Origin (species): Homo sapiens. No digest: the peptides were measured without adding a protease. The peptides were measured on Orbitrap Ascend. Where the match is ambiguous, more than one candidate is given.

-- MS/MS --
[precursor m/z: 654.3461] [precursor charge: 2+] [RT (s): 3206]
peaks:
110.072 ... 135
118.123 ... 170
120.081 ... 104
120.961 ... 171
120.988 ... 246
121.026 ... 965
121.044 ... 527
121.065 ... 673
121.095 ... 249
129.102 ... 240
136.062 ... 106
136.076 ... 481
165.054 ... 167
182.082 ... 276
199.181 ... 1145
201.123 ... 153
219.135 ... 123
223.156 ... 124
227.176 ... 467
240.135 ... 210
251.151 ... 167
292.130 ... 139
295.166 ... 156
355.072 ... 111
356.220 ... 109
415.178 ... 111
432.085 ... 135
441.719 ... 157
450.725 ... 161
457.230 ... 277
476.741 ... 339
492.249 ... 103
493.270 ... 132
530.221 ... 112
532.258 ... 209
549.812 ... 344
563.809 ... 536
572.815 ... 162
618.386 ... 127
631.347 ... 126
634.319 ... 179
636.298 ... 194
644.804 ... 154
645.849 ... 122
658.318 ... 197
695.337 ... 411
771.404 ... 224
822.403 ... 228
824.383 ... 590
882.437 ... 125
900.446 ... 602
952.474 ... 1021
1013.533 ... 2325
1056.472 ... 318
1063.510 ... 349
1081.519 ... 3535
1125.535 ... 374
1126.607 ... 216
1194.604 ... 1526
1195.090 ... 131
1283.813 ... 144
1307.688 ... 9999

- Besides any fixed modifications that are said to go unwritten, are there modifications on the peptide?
  No modifications to list.

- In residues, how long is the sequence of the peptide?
  It contains 10 residues.

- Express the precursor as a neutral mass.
  It comes to 1306.678 Da, via (m/z − 1.00728) × 2.

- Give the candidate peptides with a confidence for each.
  {"LLEKEREDLY": 0.99}

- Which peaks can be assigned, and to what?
    136.076 imm(Y)
  182.082 y1
  199.181 a2
  227.176 b2
  295.166 y2
  356.220 b3
  476.741 y7²⁺
  530.221 internal-ERED
  532.258 y8-H2O²⁺
  563.809 b9²⁺
  695.337 y5
  824.383 y6
  952.474 y7
  1013.533 b8
  1063.510 y8-H2O
  1081.519 y8
  1126.607 b9
  1194.604 y9
  1307.688 precursor